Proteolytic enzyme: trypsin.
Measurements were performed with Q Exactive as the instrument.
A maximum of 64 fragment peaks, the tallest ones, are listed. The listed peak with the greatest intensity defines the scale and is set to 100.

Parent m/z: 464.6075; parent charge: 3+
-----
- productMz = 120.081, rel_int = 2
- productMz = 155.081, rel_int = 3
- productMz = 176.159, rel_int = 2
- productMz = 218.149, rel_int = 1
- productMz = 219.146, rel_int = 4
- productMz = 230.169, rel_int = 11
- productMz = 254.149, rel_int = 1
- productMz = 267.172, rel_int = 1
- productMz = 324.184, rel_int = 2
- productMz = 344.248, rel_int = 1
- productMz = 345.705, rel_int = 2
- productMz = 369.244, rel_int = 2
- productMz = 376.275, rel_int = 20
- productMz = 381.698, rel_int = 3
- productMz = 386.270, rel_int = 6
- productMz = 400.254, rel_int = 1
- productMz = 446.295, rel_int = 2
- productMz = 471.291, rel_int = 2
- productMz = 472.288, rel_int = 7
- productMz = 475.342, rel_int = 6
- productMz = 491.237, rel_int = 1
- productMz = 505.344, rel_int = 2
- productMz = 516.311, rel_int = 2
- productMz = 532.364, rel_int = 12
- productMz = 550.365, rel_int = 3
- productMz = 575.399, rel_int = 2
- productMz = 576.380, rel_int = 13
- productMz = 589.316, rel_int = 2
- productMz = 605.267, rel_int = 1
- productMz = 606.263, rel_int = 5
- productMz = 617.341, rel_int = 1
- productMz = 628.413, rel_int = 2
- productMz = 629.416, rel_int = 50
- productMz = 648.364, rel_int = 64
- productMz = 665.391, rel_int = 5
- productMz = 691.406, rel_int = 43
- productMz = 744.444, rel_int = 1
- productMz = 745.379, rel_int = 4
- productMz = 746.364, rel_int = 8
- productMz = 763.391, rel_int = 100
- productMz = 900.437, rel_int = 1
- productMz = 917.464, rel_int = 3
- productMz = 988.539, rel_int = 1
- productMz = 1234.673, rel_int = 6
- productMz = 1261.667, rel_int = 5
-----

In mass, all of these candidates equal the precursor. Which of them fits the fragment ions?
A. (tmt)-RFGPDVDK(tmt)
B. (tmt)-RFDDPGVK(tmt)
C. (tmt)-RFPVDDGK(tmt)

Candidate B. The matched b and y ions number 3 for A, 10 for B and 3 for C.

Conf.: 99%
Peak assignments: 376.275 [y1], 475.342 [y2], 532.364 [y3], 629.416 [y4], 744.444 [y5], 386.270 [b1], 267.172 [b2 2+], 648.364 [b3], 763.391 [b4], 917.464 [b6], 516.311 [b2-NH3], 745.379 [b4-H2O], 746.364 [b4-NH3], 900.437 [b6-NH3], 505.344 [a2], 155.081 [int PG], 254.149 [int PGV], 120.081 [F immonium], 230.169 [tag ion]